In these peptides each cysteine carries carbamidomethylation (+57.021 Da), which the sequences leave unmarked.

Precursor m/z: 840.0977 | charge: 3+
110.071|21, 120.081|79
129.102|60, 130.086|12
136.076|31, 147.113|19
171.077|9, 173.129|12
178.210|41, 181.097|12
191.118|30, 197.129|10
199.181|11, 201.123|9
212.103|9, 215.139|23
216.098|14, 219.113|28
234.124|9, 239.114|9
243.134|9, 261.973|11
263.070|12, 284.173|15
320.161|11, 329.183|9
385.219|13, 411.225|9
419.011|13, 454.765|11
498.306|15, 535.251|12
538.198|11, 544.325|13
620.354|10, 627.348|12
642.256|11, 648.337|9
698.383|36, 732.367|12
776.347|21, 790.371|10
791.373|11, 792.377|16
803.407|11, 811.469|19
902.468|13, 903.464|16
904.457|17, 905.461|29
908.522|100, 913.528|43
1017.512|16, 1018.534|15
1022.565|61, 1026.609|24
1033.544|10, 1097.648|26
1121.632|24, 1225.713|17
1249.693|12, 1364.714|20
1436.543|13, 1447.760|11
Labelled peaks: no assignments
Candidate: no reliable match
Precursor neutral mass: 2517.271 Da

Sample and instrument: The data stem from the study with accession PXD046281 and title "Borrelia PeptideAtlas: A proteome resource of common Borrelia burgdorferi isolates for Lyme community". The sample was taken from Borreliella burgdorferi. Conditions of this sample: run type: fraction series; strain: B31-5A4; extract: total proteome, high pH reversed-phase fractionation; fraction: fraction 11.